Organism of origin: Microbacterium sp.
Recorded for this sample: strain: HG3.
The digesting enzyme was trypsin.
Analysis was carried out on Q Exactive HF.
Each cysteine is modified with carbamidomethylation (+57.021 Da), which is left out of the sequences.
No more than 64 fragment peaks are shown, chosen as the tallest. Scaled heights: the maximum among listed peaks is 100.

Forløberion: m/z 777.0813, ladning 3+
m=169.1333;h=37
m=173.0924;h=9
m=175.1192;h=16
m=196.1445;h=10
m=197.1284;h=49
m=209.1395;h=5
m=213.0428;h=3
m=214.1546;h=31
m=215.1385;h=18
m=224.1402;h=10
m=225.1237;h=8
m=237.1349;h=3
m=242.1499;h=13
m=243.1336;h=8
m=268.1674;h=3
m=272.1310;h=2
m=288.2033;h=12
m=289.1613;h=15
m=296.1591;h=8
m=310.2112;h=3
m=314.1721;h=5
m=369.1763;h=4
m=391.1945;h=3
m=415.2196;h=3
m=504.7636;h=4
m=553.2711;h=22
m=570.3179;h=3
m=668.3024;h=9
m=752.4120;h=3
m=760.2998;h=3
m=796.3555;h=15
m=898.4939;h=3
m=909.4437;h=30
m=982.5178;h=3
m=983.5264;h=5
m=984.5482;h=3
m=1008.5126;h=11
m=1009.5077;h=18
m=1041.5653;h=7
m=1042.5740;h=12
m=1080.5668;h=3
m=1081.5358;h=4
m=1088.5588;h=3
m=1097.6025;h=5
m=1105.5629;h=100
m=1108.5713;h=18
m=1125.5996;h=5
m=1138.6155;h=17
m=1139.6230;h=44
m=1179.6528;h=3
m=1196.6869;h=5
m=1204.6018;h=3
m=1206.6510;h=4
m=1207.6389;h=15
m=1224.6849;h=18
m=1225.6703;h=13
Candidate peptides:
1) QLGSLNREQVVPVIQDTYNR (confidence 40%)
2) QLGSINREQVVPVIQDTYNR (confidence 40%)
3) QLGSLNREQVVPVLQDTYNR (confidence 15%)
Neutral mass: 2328.222 Da
Interpreted peaks (best match): 1105.56 y9, 197.13 int VP, 169.13 int VP-CO, 214.15 a2, 909.44 y7, 553.27 y4, 1108.57 b10-NH3, 1224.68 b11, 1009.51 b9-NH3, 175.12 y1, 289.16 y2, 1207.64 b11-NH3, 796.36 y6, 242.15 b2, 1008.51 y8, 224.14 b2-H2O, 668.30 y5, 225.12 b2-NH3, 1097.60 a10, 1125.60 b10, 369.18 b4-NH3, 504.76 y8++, 1206.65 b11-H2O, 752.41 b7-NH3, 310.21 int PVI, 272.13 y2-NH3
Probably mixed in: EIATPPASVVALDNR (2+), giving 243.13 b2, 314.17 b3, 415.22 b4, 1041.57 y10, 1138.62 y11